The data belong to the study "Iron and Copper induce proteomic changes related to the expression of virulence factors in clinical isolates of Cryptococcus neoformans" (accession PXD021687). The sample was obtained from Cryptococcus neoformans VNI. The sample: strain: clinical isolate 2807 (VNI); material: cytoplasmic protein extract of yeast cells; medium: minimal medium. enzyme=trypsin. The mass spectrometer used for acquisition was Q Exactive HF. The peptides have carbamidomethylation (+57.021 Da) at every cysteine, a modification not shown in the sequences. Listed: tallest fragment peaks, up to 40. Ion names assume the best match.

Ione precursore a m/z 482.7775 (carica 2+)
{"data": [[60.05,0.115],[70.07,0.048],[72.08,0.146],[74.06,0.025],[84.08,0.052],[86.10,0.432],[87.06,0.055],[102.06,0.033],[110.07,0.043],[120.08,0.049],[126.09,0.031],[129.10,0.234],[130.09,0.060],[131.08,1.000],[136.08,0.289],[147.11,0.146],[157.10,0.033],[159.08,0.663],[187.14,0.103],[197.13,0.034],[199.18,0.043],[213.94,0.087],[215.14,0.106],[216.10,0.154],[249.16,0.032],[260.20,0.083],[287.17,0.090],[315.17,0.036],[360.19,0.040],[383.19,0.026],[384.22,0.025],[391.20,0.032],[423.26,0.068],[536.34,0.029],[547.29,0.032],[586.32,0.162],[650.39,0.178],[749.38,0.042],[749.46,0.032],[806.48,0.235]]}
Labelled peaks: a_1 60.05, V immonium 72.08, K-NH3 immonium 84.08, L/I immonium 86.10, N immonium 87.06, y_1-H2O 129.10, y_1-NH3 130.09, a_2 131.08, Y immonium 136.08, y_1 147.11, GV internal 157.10, b_2 159.08, b_3 216.10, y_2 260.20, a_4 287.17, b_4 315.17, GVNL internal 384.22, NLY internal 391.20, y_3 423.26, y_4 536.34, y_5 650.39, y_6 749.46, y_7 806.48
Rank 1: SAGVNLYIK (high)
PTMs: none | Intensity explained: 82% | Bond coverage: 7 of 8 | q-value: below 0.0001 | Protein's organism: Cryptococcus neoformans | Order not shown by the fragments: S1-A2